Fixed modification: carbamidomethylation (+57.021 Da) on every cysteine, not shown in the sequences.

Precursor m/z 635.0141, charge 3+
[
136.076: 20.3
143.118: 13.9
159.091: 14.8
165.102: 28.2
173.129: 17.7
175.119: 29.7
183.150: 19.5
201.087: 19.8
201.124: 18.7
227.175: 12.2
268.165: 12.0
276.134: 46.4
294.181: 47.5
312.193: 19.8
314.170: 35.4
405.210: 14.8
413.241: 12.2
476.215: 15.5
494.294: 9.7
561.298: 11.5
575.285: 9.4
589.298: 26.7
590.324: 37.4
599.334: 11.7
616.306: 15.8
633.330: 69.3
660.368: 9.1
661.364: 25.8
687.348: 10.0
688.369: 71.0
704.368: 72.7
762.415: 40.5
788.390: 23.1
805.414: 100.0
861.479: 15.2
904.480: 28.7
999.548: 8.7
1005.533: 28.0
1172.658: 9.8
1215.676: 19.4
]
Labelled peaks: 175.119 (y1 +R) | 405.210 (y3 +TE) | 633.330 (y5 +GK(carb)) | 704.368 (y6 +A) | 805.414 (y7 +T) | 904.480 (y8 +V) | 1005.533 (y9 +T) | 1215.676 (y11 +PL) | 276.134 (b2 +FQ) | 476.215 (b4 +AE) | 589.298 (b5 +I) | 688.369 (b6 +V) | 999.548 (b9 +PLT) | 616.306 (y5-NH3) | 687.348 (y6-NH3) | 788.390 (y7-NH3) | 599.334 (y11-H2O 2+) | 660.368 (a6) | 173.129 (int(TV-CO)) | 201.087 (int(AE)) | 201.124 (int(TV)) | 294.181 (int(PLT-H2O)) | 312.193 (int(PLT)) | 314.170 (int(AEI)) | 413.241 (int(AEIV))
Plausible peptides:
#1 FQAEIVPLTVTAGK(carb)TER [fairly high]
Modifications: carbamylation on K14
Formula: C84H139N23O27
Calculated mass: 1902.0211 Da
Precursor error: -0.3 ppm
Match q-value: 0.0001
Precursor neutral mass: 1902.020 Da
Stretches of unproven order: F1-Q2, A3-E4, P7-L8, G13-K14, T15-E16

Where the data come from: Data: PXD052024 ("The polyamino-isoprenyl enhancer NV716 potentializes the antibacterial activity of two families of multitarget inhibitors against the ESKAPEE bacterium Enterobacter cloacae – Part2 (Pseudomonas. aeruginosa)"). Sample: Pseudomonas aeruginosa BWHPSA046. Sample conditions: strain: PAO1; material: total cell lysate; extract: streptavidin enrichment of desthiobiotin-clicked proteins. Digestion enzyme: trypsin. Data acquired on Q Exactive Plus. Fragment peaks have been charge-reduced to 1+ wherever their charge could be determined.